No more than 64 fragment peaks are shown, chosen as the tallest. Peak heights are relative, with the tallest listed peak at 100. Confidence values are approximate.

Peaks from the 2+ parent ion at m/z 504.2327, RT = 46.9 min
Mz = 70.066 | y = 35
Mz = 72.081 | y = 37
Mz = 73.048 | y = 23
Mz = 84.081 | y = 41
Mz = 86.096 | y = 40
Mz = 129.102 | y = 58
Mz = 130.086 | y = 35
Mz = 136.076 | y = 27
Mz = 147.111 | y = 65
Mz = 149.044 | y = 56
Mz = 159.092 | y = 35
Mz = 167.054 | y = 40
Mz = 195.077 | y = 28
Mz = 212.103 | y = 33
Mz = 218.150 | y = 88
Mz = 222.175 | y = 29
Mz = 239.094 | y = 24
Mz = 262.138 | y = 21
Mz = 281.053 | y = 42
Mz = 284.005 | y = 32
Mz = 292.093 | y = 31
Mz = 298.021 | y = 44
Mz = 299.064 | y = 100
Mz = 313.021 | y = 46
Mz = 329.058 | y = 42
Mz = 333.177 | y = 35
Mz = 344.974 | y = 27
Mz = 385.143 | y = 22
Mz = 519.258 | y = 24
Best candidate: NPNYWDAK
Certainty: 99%
Modifications: none
Monoisotopic mass: 1006.4508 Da
Matched intensity: 44%
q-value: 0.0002
Organism: Streptococcus pneumoniae
Order not fixed by the main ion series: N1-P2, N3-Y4
Assigned peaks: 70.066: imm. P, 84.081: imm. K-17, 129.102: y1-18, 130.086: y1-17, 136.076: imm. Y, 147.111: y1, 159.092: imm. W, 195.077: b2-17, 212.103: b2, 218.150: y2, 333.177: y3, 519.258: y4

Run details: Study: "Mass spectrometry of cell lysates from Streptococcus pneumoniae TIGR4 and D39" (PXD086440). The study covers Streptococcus pneumoniae TIGR4 and Streptococcus pneumoniae D39. enzyme=trypsin. For these measurements the instrument was Q Exactive HF.